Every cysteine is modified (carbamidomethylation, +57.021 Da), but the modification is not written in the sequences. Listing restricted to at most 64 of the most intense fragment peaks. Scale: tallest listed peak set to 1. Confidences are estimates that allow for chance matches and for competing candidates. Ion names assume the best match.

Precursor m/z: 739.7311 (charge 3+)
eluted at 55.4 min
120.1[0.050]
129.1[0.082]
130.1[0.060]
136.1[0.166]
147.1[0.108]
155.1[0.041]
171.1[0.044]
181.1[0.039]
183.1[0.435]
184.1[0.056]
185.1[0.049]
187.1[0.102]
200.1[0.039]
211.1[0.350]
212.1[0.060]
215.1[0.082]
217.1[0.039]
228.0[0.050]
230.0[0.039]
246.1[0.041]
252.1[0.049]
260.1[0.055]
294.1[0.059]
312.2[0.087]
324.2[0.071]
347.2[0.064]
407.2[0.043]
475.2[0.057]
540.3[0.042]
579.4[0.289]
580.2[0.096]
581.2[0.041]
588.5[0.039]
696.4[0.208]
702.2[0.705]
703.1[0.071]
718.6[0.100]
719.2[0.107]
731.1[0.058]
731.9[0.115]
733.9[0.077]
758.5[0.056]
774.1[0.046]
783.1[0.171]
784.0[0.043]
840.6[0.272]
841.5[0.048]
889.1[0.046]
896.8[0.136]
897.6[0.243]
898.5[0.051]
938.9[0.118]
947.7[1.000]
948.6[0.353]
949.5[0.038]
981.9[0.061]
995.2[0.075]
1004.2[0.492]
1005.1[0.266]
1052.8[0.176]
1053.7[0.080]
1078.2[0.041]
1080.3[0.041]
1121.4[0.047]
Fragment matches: 147.1 y1; 260.1 y2; 347.2 y3; 475.2 y4; 588.5 y5; 758.5 y7; 579.4 y10 2+; 718.6 y12 2+; 783.1 y13 2+; 840.6 y14 2+; 896.8 y15 2+; 947.7 y16 2+; 1004.2 y17 2+; 1052.8 y18 2+; 702.2 y18 3+; 211.1 b2; 324.2 b3; 129.1 y1-H2O; 407.2 b4-H2O; 183.1 a2; 938.9 y16-NH3 2+ or y16-H2O 2+; 733.9 prec-H2O 3+; 136.1 imm Y
Putative peptide: LPITLDEYDERNVALQSLK (firm, 99%)
Modified residues: none; Molecular formula: C98H161N25O33; Bonds covered: 14 of 18; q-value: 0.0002; Protein: Probable pseudouridine-5'-phosphatase YKL033W-A (YKL033W-A, Q86ZR7); Neutral mass: 2216.171 Da; Order taken from the database: Y8-D9, E10-N12, V13-A14

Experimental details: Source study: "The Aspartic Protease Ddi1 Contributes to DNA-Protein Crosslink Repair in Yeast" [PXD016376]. The material is from Saccharomyces cerevisiae. The study asks whether the conserved aspartic protease Ddi1 helps repair DNA-protein crosslinks in budding yeast. Chromatin from yeast lacking WSS1 and DDI1, complemented with either wild-type DDI1 or the protease-dead ddi1-D220A and treated with hydroxyurea, was compared by SILAC proteomics. Sample details: material: chromatin fraction. The digest was prepared with trypsin. How were the spectra acquired? On Orbitrap Fusion, using HCD. Fragments were measured at unit resolution, so match them within 0.5 m/z.